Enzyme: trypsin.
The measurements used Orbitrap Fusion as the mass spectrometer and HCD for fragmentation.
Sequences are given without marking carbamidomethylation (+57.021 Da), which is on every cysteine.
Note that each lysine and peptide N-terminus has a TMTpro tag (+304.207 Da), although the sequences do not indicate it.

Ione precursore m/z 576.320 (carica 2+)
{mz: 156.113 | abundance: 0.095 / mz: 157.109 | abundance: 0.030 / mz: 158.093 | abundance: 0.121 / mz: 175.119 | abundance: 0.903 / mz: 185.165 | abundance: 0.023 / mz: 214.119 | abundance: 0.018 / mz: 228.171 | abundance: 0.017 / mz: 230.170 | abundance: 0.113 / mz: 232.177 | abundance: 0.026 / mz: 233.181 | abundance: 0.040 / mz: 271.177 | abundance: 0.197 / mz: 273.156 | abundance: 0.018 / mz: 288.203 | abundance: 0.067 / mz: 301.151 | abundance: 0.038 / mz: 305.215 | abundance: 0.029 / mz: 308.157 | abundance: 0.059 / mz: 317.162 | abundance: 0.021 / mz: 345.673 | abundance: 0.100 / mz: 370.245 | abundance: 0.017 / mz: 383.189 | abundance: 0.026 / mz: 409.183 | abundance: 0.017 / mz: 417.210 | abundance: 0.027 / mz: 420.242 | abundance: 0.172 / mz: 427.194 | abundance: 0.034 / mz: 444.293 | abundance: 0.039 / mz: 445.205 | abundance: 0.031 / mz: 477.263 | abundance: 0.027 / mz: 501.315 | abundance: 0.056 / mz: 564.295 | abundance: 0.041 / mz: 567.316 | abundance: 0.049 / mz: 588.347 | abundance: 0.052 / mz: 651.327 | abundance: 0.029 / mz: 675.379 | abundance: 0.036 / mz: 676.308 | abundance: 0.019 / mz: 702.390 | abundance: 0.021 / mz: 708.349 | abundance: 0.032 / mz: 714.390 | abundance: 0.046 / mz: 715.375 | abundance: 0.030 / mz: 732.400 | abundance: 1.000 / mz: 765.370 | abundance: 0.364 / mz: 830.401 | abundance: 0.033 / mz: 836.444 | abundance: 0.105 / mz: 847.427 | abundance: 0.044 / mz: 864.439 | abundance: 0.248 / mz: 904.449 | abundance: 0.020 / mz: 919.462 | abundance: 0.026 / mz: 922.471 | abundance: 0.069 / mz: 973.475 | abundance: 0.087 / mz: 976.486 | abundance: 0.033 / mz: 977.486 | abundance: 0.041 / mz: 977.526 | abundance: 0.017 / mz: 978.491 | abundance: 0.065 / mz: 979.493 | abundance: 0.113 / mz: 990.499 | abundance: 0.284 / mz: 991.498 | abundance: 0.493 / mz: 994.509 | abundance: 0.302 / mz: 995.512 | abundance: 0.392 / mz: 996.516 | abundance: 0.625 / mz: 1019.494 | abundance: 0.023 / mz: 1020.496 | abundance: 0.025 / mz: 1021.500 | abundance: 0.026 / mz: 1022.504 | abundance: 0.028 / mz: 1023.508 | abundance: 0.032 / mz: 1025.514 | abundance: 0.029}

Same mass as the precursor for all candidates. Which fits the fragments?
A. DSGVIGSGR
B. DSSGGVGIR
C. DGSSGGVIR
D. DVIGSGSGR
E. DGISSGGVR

Choice C (DGSSGGVIR). Matching b and y ions: 6 for A, 10 for B, 15 for C, 4 for D and 6 for E.

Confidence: 0.99
Explained peaks: 157.109 (y1-H2O); 158.093 (y1-NH3); 175.119 (y1); 214.119 (int GGV); 271.177 (y2-NH3); 288.203 (y2); 301.151 (int SGGV); 305.215 (tag ion); 370.245 (y3-NH3); 420.242 (b1); 444.293 (y4); 477.263 (b2); 501.315 (y5); 564.295 (b3); 567.316 (p-H2O(2+)); 588.347 (y6); 651.327 (b4); 675.379 (y7); 708.349 (b5); 714.390 (y8-H2O); 715.375 (y8-NH3); 732.400 (y8); 765.370 (b6); 836.444 (a7); 864.439 (b7); 977.526 (b8)